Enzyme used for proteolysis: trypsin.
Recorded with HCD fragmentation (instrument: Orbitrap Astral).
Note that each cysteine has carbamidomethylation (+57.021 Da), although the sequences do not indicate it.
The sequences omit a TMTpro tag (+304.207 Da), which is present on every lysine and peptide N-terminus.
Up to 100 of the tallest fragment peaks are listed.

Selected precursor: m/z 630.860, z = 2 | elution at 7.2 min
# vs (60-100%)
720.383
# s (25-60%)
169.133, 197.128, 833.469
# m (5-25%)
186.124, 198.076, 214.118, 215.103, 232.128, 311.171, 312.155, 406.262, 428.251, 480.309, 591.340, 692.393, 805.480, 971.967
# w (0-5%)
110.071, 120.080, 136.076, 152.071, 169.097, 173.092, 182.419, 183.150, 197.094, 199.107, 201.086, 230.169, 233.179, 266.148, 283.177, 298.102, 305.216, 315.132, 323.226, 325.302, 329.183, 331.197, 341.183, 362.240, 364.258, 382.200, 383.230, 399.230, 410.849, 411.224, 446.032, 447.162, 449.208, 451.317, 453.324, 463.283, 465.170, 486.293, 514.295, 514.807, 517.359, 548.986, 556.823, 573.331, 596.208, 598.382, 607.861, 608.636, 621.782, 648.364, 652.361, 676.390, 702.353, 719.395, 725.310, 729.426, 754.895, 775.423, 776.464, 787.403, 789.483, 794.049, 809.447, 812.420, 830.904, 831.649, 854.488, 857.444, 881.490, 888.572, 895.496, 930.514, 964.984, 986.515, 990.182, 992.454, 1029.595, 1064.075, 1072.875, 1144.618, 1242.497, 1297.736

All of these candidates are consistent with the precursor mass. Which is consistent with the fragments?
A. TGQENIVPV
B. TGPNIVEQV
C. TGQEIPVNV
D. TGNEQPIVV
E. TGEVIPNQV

Pick C, TGQEIPVNV. How many b and y ions match? 4 for A, 2 for B, 10 for C, 2 for D and 2 for E.

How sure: 0.99
Marked peaks: y2 232.128 | y3 331.197 | y4 428.251 | b1 406.262 | b2 463.283 | b3 591.340 | b4 720.383 | b5 833.469 | b6 930.514 | b7 1029.595 | y2-H2O 214.118 | y2-NH3 215.103 | y4-NH3 411.224 | y6-H2O 652.361 | b3-H2O 573.331 | a4 692.393 | internal PV-CO 169.133 | internal PV 197.128 | internal PVN 311.171 | internal GQE 315.132 | cleaved tag 305.216